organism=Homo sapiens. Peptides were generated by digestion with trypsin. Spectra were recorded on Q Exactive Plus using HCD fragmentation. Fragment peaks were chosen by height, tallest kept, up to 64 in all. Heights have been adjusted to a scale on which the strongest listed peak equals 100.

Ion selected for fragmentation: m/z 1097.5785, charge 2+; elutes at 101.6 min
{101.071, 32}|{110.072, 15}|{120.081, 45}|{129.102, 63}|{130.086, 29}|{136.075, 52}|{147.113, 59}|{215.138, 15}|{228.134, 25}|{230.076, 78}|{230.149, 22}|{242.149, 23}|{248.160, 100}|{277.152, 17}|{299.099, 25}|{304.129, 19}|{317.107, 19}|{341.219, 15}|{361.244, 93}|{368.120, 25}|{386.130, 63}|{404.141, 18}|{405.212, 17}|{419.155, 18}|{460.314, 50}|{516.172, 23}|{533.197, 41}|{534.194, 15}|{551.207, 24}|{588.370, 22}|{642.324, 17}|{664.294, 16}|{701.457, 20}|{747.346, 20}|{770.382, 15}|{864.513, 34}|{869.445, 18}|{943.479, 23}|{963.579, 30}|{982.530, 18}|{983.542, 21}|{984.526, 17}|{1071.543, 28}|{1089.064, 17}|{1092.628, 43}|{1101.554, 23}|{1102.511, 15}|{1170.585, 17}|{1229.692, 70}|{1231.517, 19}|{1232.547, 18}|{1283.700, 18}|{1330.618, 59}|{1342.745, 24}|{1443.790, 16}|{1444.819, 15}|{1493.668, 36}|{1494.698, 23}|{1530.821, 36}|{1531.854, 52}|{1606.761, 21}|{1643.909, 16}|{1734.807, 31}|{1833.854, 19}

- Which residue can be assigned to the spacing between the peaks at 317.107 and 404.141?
  The gap amounts to 87.034; the matching residue is serine (S) at residue mass 87.032.

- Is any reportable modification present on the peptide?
  No, none.

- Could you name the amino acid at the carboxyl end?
  That is lysine (K).

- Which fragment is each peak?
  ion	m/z
y2	248.160
y3	361.244
b2	230.076
y10	1229.692
b4-H2O	386.130
y1-H2O	129.102
b12	1330.618
y1	147.113
imm(Y)	136.075
y4	460.314
imm(F)	120.081
y9	1092.628
b5-H2O	533.197
b13	1493.668
y7	864.513
imm(Q)	101.071
b15	1734.807
y8	963.579
y1-NH3	130.086
b3-H2O	299.099
int QV	228.134
b5	551.207
int LQ	242.149
y2-H2O	230.149
y5	588.370
b14	1606.761
y6	701.457
b13(2+)	747.346
b3	317.107
b4	404.141
int YLQ	405.212
int YL	277.152
parent-NH3(2+)	1089.064
y14	1643.909
b6	664.294
int TL	215.138
int LQV	341.219
b10	1102.511
imm(H)	110.072

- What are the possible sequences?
  1. NDSSFLSTLHEVYLQVLTK 0.99

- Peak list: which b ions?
  b2, b3, b4, b5, b6, b10, b12, b13, b14 and b15.

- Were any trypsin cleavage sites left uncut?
  None.

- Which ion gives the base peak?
  The m/z 248.160 peak is y2, meaning the last 2 residues (TK), charge 1+.